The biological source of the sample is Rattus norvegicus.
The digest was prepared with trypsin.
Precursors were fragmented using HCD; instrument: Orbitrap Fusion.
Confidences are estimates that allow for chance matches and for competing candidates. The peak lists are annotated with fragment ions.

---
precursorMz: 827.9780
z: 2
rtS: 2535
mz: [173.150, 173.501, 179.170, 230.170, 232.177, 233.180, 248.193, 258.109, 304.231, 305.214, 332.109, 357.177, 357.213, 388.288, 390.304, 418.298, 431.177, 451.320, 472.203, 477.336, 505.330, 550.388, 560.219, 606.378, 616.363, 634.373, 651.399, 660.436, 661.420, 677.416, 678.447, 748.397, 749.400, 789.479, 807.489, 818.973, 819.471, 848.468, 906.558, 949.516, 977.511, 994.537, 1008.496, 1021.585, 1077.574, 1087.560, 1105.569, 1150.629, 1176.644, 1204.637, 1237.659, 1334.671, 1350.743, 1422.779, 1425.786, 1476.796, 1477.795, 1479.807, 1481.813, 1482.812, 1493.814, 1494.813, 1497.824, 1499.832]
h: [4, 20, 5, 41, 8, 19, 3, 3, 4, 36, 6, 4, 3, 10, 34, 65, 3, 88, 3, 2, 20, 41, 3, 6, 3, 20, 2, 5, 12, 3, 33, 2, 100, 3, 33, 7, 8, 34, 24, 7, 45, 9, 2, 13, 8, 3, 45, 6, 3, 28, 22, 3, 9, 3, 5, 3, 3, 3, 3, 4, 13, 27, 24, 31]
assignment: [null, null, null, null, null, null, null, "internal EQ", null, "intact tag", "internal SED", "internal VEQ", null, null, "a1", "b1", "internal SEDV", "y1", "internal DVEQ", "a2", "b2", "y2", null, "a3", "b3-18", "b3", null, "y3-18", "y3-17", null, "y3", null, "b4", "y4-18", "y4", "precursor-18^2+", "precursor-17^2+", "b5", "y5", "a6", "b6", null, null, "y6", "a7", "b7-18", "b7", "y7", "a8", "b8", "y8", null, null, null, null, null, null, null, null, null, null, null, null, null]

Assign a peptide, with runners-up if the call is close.
[TMTpro]-LSEDVEQVK[TMTpro]
Match probability: 99%

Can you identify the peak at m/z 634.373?
Identity of m/z 634.373: b3 - the first 3 residues (LSE), charge 1+.

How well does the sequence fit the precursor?
The computed m/z is 827.9790; the error is therefore -1.2 ppm.

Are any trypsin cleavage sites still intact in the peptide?
Count: 0.

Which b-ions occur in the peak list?
b1, b2, b3, b4, b5, b6, b7 and b8.